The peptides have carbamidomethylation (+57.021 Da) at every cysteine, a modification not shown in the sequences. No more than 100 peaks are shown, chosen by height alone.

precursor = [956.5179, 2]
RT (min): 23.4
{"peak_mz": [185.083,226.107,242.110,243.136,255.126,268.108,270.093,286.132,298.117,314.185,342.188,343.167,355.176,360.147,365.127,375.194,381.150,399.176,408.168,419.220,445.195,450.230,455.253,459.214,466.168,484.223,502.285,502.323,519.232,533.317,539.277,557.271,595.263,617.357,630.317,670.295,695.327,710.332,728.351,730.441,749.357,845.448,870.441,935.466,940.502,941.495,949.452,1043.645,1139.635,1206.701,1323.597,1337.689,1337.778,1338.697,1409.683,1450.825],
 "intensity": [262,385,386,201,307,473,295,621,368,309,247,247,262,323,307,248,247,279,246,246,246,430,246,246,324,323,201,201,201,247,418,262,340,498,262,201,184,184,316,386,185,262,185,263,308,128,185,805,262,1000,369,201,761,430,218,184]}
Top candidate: TTTASLMYSLLLDLNKK
Confidence: 90%
Runners-up: none in contention
Modifications: none
Chemical formula: C85H146N20O27S
Precursor error: -9.1 ppm
Explained intensity: 16%
Protein's organism: Helicobacter pylori
Order not shown by the fragments: T1-S5, L6-M7, S9-L11, D13-K17
Labelled peaks: 1206.701 -> y10+, 1043.645 -> y9+, 617.357 -> y5+, 730.441 -> y6+, 1450.825 -> y12+

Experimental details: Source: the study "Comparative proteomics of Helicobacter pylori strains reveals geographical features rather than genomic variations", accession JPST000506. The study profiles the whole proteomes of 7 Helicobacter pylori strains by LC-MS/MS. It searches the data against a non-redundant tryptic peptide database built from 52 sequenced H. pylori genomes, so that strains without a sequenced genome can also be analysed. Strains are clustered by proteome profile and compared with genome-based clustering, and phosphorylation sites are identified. Sample conditions: organism: Helicobacter pylori. The digesting enzyme was trypsin.